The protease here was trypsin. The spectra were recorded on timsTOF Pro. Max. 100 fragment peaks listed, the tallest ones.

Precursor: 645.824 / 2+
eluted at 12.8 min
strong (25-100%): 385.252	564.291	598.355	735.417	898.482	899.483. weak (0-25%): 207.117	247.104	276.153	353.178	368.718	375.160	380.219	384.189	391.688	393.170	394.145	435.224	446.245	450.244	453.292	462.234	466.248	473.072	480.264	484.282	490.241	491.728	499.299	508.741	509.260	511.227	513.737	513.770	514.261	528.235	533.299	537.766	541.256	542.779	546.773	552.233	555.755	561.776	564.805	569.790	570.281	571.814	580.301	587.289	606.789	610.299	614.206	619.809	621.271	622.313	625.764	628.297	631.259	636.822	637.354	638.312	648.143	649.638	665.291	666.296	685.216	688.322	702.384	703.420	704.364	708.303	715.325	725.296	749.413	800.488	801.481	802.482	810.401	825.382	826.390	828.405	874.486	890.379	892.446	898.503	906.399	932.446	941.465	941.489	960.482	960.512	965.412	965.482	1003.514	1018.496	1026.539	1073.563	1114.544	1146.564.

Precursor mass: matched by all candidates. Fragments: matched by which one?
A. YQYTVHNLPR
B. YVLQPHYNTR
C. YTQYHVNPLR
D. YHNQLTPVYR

The peptide is YTQYHVNPLR (C). Ion types: b and y; matched: 5 for A, 1 for B, 9 for C and 1 for D.

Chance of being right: 0.99
Matched peaks: 385.252 (y3) | 499.299 (y4) | 598.355 (y5) | 735.417 (y6) | 898.482 (y7) | 1026.539 (y8) | 513.770 (y8^2) | 564.291 (y9^2) | 393.170 (b3) | 906.399 (b7) | 247.104 (b2-18) | 375.160 (b3-18) | 636.822 (parent-18^2) | 899.483 (y7+i)